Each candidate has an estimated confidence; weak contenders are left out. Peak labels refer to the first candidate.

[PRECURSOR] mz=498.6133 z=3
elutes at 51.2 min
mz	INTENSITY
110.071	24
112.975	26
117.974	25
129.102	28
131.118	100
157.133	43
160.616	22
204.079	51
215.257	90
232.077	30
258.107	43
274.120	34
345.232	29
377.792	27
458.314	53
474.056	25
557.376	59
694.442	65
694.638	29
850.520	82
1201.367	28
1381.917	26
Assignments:
458.314	y4
557.376	y5
694.442	y6
850.520	y8
274.120	b2
258.107	int(AEG)
110.071	immonium H
Proposed peptide: LC(cam)AEGLGVHVLLGR [90%]
PTMs: carbamidomethylation on C2 | Error: -0.2 ppm | Matched intensity: 38% | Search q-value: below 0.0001 | Protein match: Ribonuclease 3 (rnc, P9WH03) | Position in protein: 91-104 | Taxon: Mycobacterium tuberculosis | Measured neutral mass: 1492.818 Da

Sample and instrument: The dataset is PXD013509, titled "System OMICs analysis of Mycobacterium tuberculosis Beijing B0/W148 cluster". The specimen is from Mycobacterium tuberculosis. Experimental condition: material: cells; medium: Middlebrook 7H9 with OADC; extract: whole-cell lysate, in-gel trypsin digest. Digestion of the proteins employed trypsin. Source instrument: Q Exactive.